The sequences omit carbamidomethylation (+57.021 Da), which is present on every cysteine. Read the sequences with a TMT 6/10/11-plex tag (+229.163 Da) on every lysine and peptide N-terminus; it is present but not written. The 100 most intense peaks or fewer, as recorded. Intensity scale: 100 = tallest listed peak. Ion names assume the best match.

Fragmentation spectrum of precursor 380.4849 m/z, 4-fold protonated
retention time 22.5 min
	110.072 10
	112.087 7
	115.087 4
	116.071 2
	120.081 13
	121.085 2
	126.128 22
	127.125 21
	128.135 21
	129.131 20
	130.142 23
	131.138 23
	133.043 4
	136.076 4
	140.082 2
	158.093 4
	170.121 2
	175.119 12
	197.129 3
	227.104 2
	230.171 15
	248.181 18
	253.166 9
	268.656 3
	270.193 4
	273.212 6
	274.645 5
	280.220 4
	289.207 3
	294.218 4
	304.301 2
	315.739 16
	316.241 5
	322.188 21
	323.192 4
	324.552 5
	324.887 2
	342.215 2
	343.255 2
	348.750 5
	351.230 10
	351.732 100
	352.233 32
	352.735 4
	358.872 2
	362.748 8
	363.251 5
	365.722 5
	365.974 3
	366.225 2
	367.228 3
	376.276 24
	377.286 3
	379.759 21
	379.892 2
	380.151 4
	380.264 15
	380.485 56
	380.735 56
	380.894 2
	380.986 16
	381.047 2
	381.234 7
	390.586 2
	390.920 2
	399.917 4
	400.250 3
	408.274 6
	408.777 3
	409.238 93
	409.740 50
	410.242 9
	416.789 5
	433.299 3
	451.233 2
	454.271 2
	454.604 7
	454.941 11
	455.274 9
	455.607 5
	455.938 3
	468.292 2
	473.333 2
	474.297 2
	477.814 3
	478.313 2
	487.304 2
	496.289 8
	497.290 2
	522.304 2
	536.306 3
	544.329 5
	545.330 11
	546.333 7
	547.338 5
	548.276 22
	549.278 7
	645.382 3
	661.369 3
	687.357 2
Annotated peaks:
m/z 175.119: y1
m/z 322.188: y2
m/z 451.233: y3
m/z 274.645: y4²⁺
m/z 409.238: y6²⁺
m/z 294.218: b1²⁺
m/z 351.732: b2²⁺
m/z 408.274: b3²⁺
m/z 324.552: b4³⁺
m/z 399.917: b6³⁺
m/z 158.093: y1-NH3
m/z 687.357: y5-NH3
m/z 477.814: b4-NH3²⁺
m/z 380.485: precursor⁴⁺
m/z 227.104: PE internal
m/z 270.193: IR internal
m/z 496.289: IRPE internal
m/z 112.087: imm(R-NH3)
m/z 120.081: imm(F)
m/z 230.171: intact tag
m/z 126.128: tag reporter
m/z 127.125: tag reporter
m/z 128.135: tag reporter
m/z 129.131: tag reporter
m/z 130.142: tag reporter
m/z 131.138: tag reporter
m/z 121.085: imm(F) isotope
m/z 323.192: y2 isotope
m/z 324.887: b4³⁺ isotope
m/z 352.233: b2²⁺ isotope
m/z 352.735: b2²⁺ 2nd isotope
m/z 380.735: precursor⁴⁺ isotope
m/z 380.986: precursor⁴⁺ 2nd isotope
m/z 381.234: precursor⁴⁺ 3rd isotope
m/z 400.250: b6³⁺ isotope
m/z 408.777: b3²⁺ isotope
m/z 409.740: y6²⁺ isotope
m/z 410.242: y6²⁺ 2nd isotope
m/z 478.313: b4-NH3²⁺ isotope
m/z 497.290: IRPE internal isotope
Ranking:
  KDIRPEFR	99%
Monoisotopic mass: 1517.9084 Da
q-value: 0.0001
Taxon: Rattus norvegicus
Observed mass: 1517.910 Da

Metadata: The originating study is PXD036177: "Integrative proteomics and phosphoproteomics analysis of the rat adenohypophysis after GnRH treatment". Sample: Rattus norvegicus. Sample conditions: material: adenohypophysis; multiplexed conditions: negative control and GnRH (gonadorelin) treated. The digest was prepared with trypsin. Fragment spectra were generated by HCD and measured on Q Exactive HF.